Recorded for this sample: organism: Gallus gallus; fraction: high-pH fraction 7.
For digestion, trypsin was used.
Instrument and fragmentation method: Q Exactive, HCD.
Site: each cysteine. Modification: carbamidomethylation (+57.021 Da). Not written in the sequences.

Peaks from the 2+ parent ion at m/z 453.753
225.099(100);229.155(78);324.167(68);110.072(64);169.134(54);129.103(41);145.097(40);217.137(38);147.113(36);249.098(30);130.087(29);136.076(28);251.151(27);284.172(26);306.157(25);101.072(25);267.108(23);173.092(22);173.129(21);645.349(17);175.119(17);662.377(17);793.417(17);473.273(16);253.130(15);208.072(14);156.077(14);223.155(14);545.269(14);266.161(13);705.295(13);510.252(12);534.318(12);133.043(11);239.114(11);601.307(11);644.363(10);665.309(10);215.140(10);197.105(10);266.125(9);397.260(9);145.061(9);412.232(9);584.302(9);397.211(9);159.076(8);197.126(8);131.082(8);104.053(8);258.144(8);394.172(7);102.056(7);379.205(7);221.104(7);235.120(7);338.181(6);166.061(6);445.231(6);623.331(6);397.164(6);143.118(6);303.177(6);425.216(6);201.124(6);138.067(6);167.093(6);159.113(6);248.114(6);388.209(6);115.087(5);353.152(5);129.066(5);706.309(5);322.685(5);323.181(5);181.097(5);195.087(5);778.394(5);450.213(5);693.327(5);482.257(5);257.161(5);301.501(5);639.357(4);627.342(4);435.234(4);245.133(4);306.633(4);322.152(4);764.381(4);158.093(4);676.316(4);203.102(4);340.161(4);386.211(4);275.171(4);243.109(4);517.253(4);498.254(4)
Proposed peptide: LMQHIHK
How sure: firm, 99%
Could also be: none
Mods: none; Elemental formula: C40H67N13O9S; Calculated monoisotopic mass: 905.4905 Da; Share of listed intensity explained: 29%; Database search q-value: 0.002; Protein match: Midasin (MDN1, A0A8V0XG49); Species: Gallus gallus; Observed mass: 905.491 Da; Order not shown by the fragments: none
Peak labels:
- 101.072: immonium Q
- 104.053: immonium M
- 110.072: immonium H
- 129.103: y_1-H2O
- 130.087: y_1-NH3
- 147.113: y_1
- 217.137: a_2
- 245.133: b_2
- 266.161: y_2-H2O
- 284.172: y_2
- 323.181: y_5-NH3 2+
- 388.209: internal HIH
- 397.164: internal MQH
- 397.211: y_6 2+
- 397.260: y_3
- 482.257: a_4
- 510.252: b_4
- 534.318: y_4
- 623.331: b_5
- 645.349: y_5-NH3
- 662.377: y_5
- 793.417: y_6